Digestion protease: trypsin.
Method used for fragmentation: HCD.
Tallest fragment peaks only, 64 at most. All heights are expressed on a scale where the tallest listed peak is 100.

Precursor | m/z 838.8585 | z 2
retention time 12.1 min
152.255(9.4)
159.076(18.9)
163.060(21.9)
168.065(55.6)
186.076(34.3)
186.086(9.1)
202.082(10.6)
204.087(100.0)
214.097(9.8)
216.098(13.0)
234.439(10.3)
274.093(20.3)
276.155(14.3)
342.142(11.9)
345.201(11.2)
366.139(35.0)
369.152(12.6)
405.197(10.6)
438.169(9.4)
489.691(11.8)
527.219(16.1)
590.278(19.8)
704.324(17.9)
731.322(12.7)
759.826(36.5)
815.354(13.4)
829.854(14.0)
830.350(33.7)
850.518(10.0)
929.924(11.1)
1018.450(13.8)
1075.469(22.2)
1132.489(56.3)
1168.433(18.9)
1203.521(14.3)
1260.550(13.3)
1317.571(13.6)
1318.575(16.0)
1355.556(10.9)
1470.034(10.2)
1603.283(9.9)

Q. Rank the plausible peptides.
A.
* SAGGSGGAGGGEQNGQEEK [99%]

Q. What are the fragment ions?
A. 159.076 = b2+, 186.086 = internal GQ, 202.082 = internal GGS, 216.098 = b3+, 276.155 = y2+, 342.142 = b5-H2O+, 405.197 = y3+, 527.219 = b8-H2O+, 590.278 = y5+, 704.324 = y6+, 731.322 = y16++, 759.826 = y17++, 815.354 = y7-NH3+, 829.854 = precursor-H2O++, 830.350 = precursor-NH3++, 1018.450 = y9+, 1075.469 = y10+, 1132.489 = y11+, 1203.521 = y12+, 1260.550 = y13+, 1317.571 = y14+, 1318.575 = y14+ M+1

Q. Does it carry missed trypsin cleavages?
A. No missed sites.

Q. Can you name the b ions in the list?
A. b2 and b3.

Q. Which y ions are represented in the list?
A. y2, y3, y5, y6, y9, y10, y11, y12, y13, y14, y16 and y17.